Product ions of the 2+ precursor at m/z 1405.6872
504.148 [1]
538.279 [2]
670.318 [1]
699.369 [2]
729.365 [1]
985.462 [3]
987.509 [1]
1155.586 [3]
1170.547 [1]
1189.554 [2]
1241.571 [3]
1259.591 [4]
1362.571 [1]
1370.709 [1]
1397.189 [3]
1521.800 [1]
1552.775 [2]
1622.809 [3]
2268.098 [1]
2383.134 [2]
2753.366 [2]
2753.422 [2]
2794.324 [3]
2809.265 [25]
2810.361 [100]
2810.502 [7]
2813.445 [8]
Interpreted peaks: y6 (670.318); y9 (985.462); y11 (1155.586); y16 (1622.809); y22 (2268.098); b7 (699.369); b12 (1259.591); b11-H2O (1170.547); b12-H2O (1241.571); precursor-NH3²⁺ (1397.189); precursor (2810.361)
Interpretation: IDVTNGVC[+57.0215]ESIAPADIAVSDIMFSSAK (0.90)
Mods: carbamidomethylation on C8
Elemental formula: C120H196N30O43S2
Monoisotopic mass: 2809.3514 Da
Precursor mass error: +3.0 ppm
Intensity explained: 67%
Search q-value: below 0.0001
Observed mass: 2809.360 Da
Residues the ladder does not order: I1-N5, G6-V7, C8-I11, P13-I16, A17-V18, S19-I21, M22-K27

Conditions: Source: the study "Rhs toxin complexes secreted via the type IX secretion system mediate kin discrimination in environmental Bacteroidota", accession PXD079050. Source species: Chryseobacterium nematophagum. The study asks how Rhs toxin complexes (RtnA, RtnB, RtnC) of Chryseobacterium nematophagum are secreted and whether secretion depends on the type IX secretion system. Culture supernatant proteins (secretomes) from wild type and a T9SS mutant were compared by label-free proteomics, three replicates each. Sample details: material: culture supernatant (secreted proteins); genotype: wild type; time: overnight culture; extract: TCA precipitation. Digestion protease: trypsin. Source instrument: timsTOF HT.